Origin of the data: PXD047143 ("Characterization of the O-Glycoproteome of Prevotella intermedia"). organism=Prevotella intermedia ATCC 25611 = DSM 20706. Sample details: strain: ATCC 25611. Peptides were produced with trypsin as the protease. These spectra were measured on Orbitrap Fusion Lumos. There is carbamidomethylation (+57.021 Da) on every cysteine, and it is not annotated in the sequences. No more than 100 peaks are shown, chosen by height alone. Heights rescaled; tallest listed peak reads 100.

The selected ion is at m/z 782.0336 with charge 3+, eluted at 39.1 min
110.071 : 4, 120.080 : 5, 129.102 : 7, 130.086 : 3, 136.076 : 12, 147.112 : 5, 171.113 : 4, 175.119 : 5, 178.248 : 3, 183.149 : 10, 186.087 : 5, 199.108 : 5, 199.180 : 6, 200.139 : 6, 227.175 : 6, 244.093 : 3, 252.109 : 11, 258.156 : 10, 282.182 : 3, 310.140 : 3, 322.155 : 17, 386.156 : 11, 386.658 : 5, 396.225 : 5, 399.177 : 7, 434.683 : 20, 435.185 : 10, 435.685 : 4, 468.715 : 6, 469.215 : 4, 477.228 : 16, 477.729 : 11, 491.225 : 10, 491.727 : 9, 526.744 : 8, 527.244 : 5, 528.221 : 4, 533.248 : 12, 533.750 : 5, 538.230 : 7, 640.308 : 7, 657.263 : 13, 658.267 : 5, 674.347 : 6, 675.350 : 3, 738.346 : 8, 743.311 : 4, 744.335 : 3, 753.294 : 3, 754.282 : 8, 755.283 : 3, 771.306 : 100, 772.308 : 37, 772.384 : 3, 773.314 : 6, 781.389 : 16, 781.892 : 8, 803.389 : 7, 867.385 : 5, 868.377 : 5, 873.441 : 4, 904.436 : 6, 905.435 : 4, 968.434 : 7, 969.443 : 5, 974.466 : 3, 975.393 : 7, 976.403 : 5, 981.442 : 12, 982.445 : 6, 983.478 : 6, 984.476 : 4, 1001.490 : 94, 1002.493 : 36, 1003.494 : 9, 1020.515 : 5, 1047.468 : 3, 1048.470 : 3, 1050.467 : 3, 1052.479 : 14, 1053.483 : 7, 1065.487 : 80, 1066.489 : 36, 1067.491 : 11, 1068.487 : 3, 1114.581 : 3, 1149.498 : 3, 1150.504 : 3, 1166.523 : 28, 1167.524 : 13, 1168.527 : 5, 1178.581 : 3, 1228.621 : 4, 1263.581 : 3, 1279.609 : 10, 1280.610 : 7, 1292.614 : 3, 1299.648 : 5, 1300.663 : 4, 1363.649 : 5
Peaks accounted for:
175.12	y(1) +R
322.16	y(2) +M[Oxidation]
538.23	y(4) +TD
738.35	y(6) +SI
867.39	y(7) +E
968.43	y(8) +T
1065.49	y(9) +P
533.25	y(9)(2+)
1178.58	y(10) +I
1292.61	y(11) +N
1363.65	y(12) +A
252.11	b(2) +NH
399.18	b(3) +F
528.22	b(4) +E
657.26	b(5) +E
771.31	b(6) +N
386.16	b(6)(2+)
434.68	b(7)(2+) +P
981.44	b(8) +I
491.23	b(8)(2+)
1052.48	b(9) +A
526.74	b(9)(2+)
1166.52	b(10) +N
1279.61	b(11) +I
640.31	b(11)(2+)
258.16	y(2)-CH4SO
674.35	y(6)-CH4SO
803.39	y(7)-CH4SO
904.44	y(8)-CH4SO
1001.49	y(9)-CH4SO
1047.47	y(9)-H2O
1048.47	y(9)-NH3
1114.58	y(10)-CH4SO
1228.62	y(11)-CH4SO
1299.65	y(12)-CH4SO
753.29	b(6)-H2O
754.28	b(6)-NH3
1149.50	b(10)-NH3
743.31	a(6)
171.11	int. PT-CO
186.09	int. AN
199.11	int. PT
244.09	int. EN
282.18	int. PIA
396.23	int. NPIA
110.07	imm H
120.08	imm F
386.66	b(6)(2+) iso1
435.19	b(7)(2+) iso1
435.69	b(7)(2+) iso2
491.73	b(8)(2+) iso1
527.24	b(9)(2+) iso1
533.75	y(9)(2+) iso1
658.27	b(5) iso1
675.35	y(6)-CH4SO iso1
755.28	b(6)-NH3 iso1
772.31	b(6) iso1
773.31	b(6) iso2
905.44	y(8)-CH4SO iso1
969.44	y(8) iso1
982.45	b(8) iso1
1002.49	y(9)-CH4SO iso1
1003.49	y(9)-CH4SO iso2
1053.48	b(9) iso1
1066.49	y(9) iso1
1067.49	y(9) iso2
1068.49	y(9) iso3
1150.50	b(10)-NH3 iso1
1167.52	b(10) iso1
1168.53	b(10) iso2
1280.61	b(11) iso1
1300.66	y(12)-CH4SO iso1
Top hit: NHFEENPIANIPTESITDM[Oxidation]R (confident)
Calculated mass: 2343.0801 Da
Error: -0.5 ppm
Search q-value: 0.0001
From protein: GLPGLI family protein (CTI18_11985, A0A2G8I7Y4)
Protein's organism: Prevotella intermedia
Observed mass: 2343.079 Da
Residues the ladder does not order: N1-H2, S15-I16, T17-D18